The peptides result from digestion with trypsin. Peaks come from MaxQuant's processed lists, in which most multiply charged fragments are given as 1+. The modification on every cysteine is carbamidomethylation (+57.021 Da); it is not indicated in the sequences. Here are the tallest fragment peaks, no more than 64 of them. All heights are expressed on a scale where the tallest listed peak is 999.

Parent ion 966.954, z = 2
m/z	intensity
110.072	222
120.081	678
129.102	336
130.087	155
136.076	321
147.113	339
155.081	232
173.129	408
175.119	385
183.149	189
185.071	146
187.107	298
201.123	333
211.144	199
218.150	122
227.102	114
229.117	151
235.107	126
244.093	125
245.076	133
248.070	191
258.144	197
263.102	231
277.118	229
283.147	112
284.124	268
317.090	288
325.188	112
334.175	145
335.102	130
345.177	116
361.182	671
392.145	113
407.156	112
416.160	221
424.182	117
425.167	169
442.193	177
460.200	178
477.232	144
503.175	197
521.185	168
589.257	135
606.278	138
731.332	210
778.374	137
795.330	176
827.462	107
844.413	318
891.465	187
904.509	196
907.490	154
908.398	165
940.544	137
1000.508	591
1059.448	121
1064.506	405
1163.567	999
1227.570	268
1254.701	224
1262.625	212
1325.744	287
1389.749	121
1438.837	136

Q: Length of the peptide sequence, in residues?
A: The peptide is 18 residues long.

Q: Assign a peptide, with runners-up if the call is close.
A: SLGSDFVYGVITAM(+15.99)DGER
Estimated probability: 0.99

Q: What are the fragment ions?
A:
mz,ion
175.119,y1+
361.182,y3+
795.330,y7+
1064.506,y10+
1227.570,y11+
201.123,b2+
258.144,b3+
345.177,b4+
460.200,b5+
731.332,y7-CH4SO+
844.413,y8-CH4SO+
1000.508,y10-CH4SO+
1163.567,y11-CH4SO+
442.193,b5-H2O+
589.257,b6-H2O+
173.129,a2+
407.156,int. GSDF
120.081,imm. F
136.076,imm. Y

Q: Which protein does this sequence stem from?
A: MMS19 nucleotide excision repair protein (LOC118276051, A0A9R0DEC5, Spodoptera frugiperda), residues 161 to 178; number of other genes with the same peptide: 2.

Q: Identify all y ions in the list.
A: y1, y3, y7, y10 and y11.

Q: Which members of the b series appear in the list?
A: b2, b3, b4 and b5.